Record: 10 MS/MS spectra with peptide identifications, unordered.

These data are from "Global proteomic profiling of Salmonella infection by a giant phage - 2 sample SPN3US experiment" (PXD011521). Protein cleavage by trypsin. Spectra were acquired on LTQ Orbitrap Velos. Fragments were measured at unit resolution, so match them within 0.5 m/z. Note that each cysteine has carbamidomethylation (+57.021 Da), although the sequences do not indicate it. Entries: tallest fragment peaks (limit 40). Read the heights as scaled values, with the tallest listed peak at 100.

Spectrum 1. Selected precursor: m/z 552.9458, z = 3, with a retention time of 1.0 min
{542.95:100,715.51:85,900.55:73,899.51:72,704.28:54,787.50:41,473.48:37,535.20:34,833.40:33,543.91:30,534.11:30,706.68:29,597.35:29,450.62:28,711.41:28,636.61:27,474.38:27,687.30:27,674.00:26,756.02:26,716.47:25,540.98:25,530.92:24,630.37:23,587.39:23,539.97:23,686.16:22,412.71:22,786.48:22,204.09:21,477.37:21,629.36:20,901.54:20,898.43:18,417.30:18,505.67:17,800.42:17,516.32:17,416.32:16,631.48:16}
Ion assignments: 704.28 y5 | 833.40 y6 | 417.30 y6++ | 473.48 y7++ | 530.92 y8++ | 715.51 y12++ | 597.35 b6 | 711.41 b7 | 412.71 b8++ | 477.37 b9++ | 756.02 b13++ | 687.30 y5-NH3 or y11++
Likeliest peptide: NLGVNVNLENQEWK (confidence 90%)
PTMs: none | Chemical formula: C72H113N21O24 | Error: -6.7 ppm | Matched intensity: 32%

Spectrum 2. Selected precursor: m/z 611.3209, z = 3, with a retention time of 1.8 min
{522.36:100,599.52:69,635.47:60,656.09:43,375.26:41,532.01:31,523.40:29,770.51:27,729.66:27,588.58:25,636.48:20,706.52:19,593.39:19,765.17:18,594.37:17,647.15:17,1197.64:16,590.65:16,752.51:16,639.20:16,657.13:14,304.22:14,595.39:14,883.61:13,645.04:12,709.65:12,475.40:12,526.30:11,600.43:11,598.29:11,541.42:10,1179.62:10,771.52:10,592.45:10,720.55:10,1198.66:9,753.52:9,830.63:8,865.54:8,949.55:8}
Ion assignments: 304.22 y2 | 375.26 y3 | 522.36 y4 | 635.47 y5 | 706.52 y6 | 949.55 y8 | 475.40 y8++ | 532.01 y9++ | 588.58 y10++ | 645.04 y11++ | 709.65 y12++ | 770.51 b6 | 883.61 b7 | 1197.64 b10 | 599.52 b10++ | 656.09 b11++ | 729.66 b12++ | 765.17 b13++ | 526.30 b4-H2O | 752.51 b6-H2O | 865.54 b7-H2O | 647.15 b11-H2O++ | 720.55 b12-H2O++ | 523.40 y4 isotope | 636.48 y5 isotope | 753.52 b6-H2O isotope | 771.52 b6 isotope | 1198.66 b10 isotope
Likeliest peptide: EWVELLLDQALFAER (confidence 99%)
PTMs: none | Chemical formula: C85H130N20O25 | Error: -5.9 ppm | Matched intensity: 82%

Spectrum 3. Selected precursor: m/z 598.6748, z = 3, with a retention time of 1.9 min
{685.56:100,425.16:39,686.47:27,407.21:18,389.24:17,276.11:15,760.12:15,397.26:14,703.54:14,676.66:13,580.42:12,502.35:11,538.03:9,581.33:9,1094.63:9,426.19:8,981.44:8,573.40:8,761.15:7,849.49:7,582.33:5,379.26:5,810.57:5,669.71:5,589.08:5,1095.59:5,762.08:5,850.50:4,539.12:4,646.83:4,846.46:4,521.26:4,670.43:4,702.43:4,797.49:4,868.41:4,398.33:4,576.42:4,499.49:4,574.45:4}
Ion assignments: 276.11 y2 | 389.24 y3 | 502.35 y4 | 573.40 y5 | 702.43 y6 | 849.49 y7 | 685.56 y12++ | 425.16 b4 | 846.46 b8 | 646.83 b12++ | 703.54 b13++ | 760.12 b14++ | 810.57 b15++ | 407.21 b4-H2O | 538.03 b10-H2O++ | 397.26 a4 | 426.19 b4 isotope | 574.45 y5 isotope | 850.50 y7 isotope
Likeliest peptide: [-17.0265]-QLSLPPQVVFEAILTR (confidence 99%)
PTMs: cyclisation to pyroglutamate on the N-terminus | Chemical formula: C84H136N20O23 | Error: -3.4 ppm | Matched intensity: 67%

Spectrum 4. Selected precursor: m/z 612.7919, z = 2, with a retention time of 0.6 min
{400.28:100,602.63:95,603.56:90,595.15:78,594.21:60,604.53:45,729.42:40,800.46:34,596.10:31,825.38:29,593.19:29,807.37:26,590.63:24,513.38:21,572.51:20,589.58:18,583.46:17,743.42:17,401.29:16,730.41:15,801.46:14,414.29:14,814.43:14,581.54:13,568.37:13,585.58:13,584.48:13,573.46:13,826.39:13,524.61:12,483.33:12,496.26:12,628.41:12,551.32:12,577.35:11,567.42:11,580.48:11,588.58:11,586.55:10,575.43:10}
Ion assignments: 400.28 y4 | 513.38 y5 | 729.42 y7 | 496.26 b5 | 825.38 b8 | 593.19 b6-H2O | 807.37 b8-H2O | 401.29 y4 isotope | 730.41 y7 isotope | 826.39 b8 isotope
Likeliest peptide: TGSYSDTIPAGR (confidence 90%)
PTMs: none | Chemical formula: C51H81N15O20 | Error: -7.3 ppm | Matched intensity: 29%

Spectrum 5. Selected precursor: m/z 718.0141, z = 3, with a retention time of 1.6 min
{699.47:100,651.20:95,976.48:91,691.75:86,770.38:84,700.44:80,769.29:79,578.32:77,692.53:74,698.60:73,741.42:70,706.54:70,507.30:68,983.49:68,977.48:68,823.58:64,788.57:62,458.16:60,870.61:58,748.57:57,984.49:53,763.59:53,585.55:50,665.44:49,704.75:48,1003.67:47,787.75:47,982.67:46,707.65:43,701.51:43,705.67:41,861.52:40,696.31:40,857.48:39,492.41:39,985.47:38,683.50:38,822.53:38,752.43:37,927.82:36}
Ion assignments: 507.30 y4 | 578.32 y5 | 741.42 y6 | 983.49 y8 | 748.57 y13++ | 982.67 y17++ | 770.38 b7 | 585.55 b11++ | 706.54 b13++ | 823.58 b15++ | 1003.67 b18++ | 857.48 y15++ or b8 | 984.49 y8 isotope
Likeliest peptide: TSYSAFLSQLANQYASCLK (confidence 99%)
PTMs: only the fixed ones | Chemical formula: C95H146N24O31S | Error: -4.7 ppm | Matched intensity: 34%

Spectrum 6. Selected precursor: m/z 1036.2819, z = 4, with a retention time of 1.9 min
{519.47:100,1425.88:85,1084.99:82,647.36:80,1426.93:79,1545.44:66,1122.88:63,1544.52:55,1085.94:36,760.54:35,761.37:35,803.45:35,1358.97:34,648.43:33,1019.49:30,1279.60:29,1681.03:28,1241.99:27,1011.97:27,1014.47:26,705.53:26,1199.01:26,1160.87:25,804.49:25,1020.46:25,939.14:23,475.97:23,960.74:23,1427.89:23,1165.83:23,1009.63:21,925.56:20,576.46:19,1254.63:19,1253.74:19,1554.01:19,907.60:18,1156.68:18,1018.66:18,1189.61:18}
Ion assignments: 576.46 y5 | 803.45 y7 | 1253.74 y11 | 705.53 y13++ | 1084.99 y29+++ | 1160.87 y31+++ | 1199.01 y32+++ | 1241.99 y33+++ | 760.54 b19+++ | 1019.49 y9-H2O | 1544.52 b27-H2O++ | 519.47 y4 or y9++ | 1189.61 y21++ or b31+++ | 1020.46 y9-H2O isotope
Likeliest peptide: QYQENDLPDLIALHDRPFLLILDGVTDPHNLGACLR (confidence 90%)
PTMs: only the fixed ones | Chemical formula: C184H289N51O56S | Error: -1.7 ppm | Matched intensity: 37%

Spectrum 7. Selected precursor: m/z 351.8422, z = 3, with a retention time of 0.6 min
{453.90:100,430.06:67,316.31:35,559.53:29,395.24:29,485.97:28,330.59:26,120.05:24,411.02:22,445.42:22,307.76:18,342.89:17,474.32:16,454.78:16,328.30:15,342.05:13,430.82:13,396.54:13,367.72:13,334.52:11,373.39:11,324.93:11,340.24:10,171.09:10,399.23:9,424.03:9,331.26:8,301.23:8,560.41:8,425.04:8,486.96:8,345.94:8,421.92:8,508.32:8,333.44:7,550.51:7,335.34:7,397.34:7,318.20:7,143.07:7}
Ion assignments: 395.24 y3 | 508.32 y4 | 328.30 y5++ | 453.90 y7++ | 399.23 b3 | 345.94 precursor-H2O+++ | 120.05 imm F
Likeliest peptide: FNHFIM[+15.9949]TK (confidence 99%)
PTMs: oxidation on M6 | Chemical formula: C49H72N12O12S | Error: -6.2 ppm | Matched intensity: 28%

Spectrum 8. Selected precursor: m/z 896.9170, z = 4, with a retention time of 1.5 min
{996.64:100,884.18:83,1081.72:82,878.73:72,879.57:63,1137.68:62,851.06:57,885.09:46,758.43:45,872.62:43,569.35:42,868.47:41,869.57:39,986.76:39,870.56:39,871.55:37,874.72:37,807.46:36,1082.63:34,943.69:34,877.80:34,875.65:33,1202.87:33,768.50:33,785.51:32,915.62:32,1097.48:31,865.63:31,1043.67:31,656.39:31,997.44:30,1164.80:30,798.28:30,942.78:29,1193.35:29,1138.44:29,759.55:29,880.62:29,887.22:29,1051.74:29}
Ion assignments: 868.47 y7 | 1097.48 y9 | 1081.72 y19++ | 1202.87 y21++ | 569.35 b5 | 656.39 b6 | 942.78 b18++ | 986.76 b19++ | 1164.80 b23++ | 996.64 y8 or y17++
Likeliest peptide: IVNEISPAANTALEGLYQSGDALCTQCEAEGFR (confidence 90%)
PTMs: only the fixed ones | Chemical formula: C151H238N42O55S2 | Error: -4.7 ppm | Matched intensity: 28%

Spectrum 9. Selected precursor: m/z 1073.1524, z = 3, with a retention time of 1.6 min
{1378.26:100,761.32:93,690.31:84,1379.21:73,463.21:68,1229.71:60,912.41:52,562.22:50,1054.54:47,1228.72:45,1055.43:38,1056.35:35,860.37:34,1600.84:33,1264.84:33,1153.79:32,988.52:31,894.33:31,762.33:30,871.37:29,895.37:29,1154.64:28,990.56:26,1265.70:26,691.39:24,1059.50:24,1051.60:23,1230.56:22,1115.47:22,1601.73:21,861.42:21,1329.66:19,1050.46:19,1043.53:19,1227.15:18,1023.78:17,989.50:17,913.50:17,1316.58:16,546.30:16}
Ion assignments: 463.21 y3 | 562.22 y4 | 690.31 y5 | 761.32 y6 | 860.37 y7 | 988.52 y8 | 1059.50 y9 | 1316.58 y12 | 1153.79 y21++ | 912.41 b7 | 1115.47 b20++ | 1264.84 b23++ | 1378.26 b25++ | 894.33 b7-H2O | 691.39 y5 isotope | 762.33 y6 isotope | 861.42 y7 isotope | 913.50 b7 isotope | 989.50 y8 isotope
Likeliest peptide: EFTQENYPFATEVMDVADAAQVAQVCQR (confidence 90%)
PTMs: only the fixed ones | Chemical formula: C138H209N37O48S2 | Error: -4.3 ppm | Matched intensity: 55%

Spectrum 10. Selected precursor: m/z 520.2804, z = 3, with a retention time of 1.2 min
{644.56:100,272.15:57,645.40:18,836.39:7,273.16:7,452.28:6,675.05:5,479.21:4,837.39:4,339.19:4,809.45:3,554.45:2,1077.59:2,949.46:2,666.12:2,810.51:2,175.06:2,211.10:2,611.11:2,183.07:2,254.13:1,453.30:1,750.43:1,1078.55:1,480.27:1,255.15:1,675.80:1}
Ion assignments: 175.06 y1 | 272.15 y2 | 750.43 y6 | 554.45 y9++ | 675.05 y11++ | 211.10 b2 | 339.19 b3 | 452.28 b4 | 809.45 b7 | 644.56 b11++ | 453.30 b4 isotope | 810.51 b7 isotope
Likeliest peptide: PIQLPFIPHEDPR (confidence 90%)
PTMs: none | Chemical formula: C73H111N19O19 | Error: -7.0 ppm | Matched intensity: 77%